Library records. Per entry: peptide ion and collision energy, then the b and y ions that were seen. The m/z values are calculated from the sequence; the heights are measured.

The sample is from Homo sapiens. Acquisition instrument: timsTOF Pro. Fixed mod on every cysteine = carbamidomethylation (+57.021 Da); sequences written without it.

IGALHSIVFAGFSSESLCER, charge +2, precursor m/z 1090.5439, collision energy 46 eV
464.192 801 y3
492.293 561 b5
579.325 735 b6
692.409 743 b7
791.477 611 b8
793.351 413 y6
938.546 660 b9
1009.583 495 b10
1066.604 999 b11
1171.505 644 y10
1242.542 553 y11
1389.610 272 y12

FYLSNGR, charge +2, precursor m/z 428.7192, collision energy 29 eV
232.140 89 y2
311.139 93 b2
346.183 79 y3
433.215 354 y4
511.255 82 b4
546.299 999 y5
709.363 338 y6

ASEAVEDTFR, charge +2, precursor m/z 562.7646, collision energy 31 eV
288.119 765 b3
322.187 660 y2
423.235 677 y3
538.262 814 y4
587.267 459 b6
667.305 709 y5
766.373 878 y6
803.342 298 b8
837.410 999 y7
966.453 306 y8

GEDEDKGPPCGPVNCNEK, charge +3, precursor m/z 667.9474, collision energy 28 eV
302.098 462 b3
414.672 641 b8^2
430.700 979 y7^2
459.211 985 y8^2
539.226 661 y9^2
543.214 979 b10^2
546.168 427 b5
550.229 420 y4
587.753 917 y10^2
636.279 964 y11^2
664.272 158 y5
664.790 999 y12^2
669.785 331 b13^2
674.263 544 b6
726.807 661 b14^2
728.837 813 y13^2
731.284 469 b7
763.340 799 y6
786.351 985 y14^2
828.337 434 b8
860.393 317 y7
908.385 613 y16^2
917.415 207 y8
925.390 489 b9
1077.445 710 y9
1085.420 310 b10
1174.498 296 y10
1271.551 558 y11

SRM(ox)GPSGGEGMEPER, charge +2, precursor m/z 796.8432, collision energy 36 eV
401.214 999 y3
530.257 932 y4
661.297 666 y5
718.319 355 y6
847.361 788 y7
961.404 611 y9
1048.436 843 y10
1063.430 921 b11
1145.489 755 y11
1202.511 566 y12

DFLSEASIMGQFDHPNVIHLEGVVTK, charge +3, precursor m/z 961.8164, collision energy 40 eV
263.103 560 b2
463.219 952 b4
592.261 448 b5
663.298 794 b6
745.445 738 y7
750.330 999 b7
1011.017 850 y18^2
1211.115 411 y22^2
1254.631 812 y23^2
1269.110 812 b23^2

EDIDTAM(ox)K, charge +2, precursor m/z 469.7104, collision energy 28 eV
294.148 692 y2
365.185 563 y3
466.233 999 y4
581.260 811 y5
694.344 871 y6
809.371 316 y7

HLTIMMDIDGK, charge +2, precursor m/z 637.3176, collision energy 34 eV
251.150 999 b2
319.161 798 y3
352.198 378 b3
432.245 982 y4
465.282 529 b4
547.272 907 y5
596.323 781 b5
678.313 487 y6
809.353 714 y7
842.390 269 b7
922.437 428 y8
1023.485 831 y9
1070.501 243 b9

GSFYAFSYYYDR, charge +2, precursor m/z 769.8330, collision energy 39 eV
292.129 901 b3
453.209 237 y3
455.193 223 b4
526.230 339 b5
616.273 660 y4
673.298 418 b6
760.330 163 b7
779.336 706 y5
866.368 999 y6
1013.436 883 y7
1084.473 850 y8
1086.457 353 b9
1247.537 488 y9
1249.520 265 b10
1394.605 451 y10

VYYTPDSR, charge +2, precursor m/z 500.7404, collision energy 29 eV
262.151 578 y2
263.139 370 b2
474.231 315 y4
527.250 459 b4
575.278 434 y5
738.342 999 y6
739.330 476 b6
901.405 421 y7